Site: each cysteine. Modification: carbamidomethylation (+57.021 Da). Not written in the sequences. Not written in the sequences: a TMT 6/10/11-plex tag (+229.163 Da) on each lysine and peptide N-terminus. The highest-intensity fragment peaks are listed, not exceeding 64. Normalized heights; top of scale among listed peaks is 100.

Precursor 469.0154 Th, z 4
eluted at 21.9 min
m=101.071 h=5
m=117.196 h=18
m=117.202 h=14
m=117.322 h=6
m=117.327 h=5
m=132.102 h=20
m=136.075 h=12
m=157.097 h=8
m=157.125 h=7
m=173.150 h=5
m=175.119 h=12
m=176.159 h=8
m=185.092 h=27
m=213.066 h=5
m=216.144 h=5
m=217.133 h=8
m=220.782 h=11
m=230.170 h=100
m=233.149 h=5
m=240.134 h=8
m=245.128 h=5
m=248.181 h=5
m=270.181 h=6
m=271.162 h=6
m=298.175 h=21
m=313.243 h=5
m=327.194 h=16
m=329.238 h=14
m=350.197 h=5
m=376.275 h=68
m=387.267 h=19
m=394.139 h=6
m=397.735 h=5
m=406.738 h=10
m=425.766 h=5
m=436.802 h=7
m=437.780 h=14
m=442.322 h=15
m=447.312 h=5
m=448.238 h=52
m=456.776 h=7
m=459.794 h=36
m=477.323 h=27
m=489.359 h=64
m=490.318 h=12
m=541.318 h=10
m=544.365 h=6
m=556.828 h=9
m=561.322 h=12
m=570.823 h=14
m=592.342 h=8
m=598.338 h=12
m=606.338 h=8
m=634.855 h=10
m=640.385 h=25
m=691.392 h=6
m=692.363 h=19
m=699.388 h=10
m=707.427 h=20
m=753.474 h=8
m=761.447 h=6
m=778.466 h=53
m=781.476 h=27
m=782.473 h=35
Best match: VLQGERPMAGDNK (confidence 99%)
Explained intensity: 27% | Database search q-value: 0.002
Assigned peaks:
101.071,immonium Q
230.170,intact tag
329.238,b1
376.275,y1
442.322,b2
456.776,b6++
490.318,y2
570.823,b8++
606.338,b9++
634.855,b10++
692.363,b11++

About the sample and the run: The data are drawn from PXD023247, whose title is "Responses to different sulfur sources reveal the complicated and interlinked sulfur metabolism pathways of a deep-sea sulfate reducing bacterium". The sample derives from Oceanidesulfovibrio marinus. A sulfate-reducing bacterium isolated from deep-sea cold seep sediment was grown in sulfate-reducing medium with different added sulfur sources (sulfate, thiosulfate, sulfite, sulfide) or incubated in situ at a cold seep versus the laboratory, and its proteome was compared by TMT-labelled quantitative proteomics. The runs are high-pH reverse-phase fractions of a pooled TMT-labelled peptide mixture. The sample: run type: fraction series; strain: CS1; material: cells. Cleaved with trypsin. Tandem mass spectra were obtained on Q Exactive Plus by means of HCD fragmentation.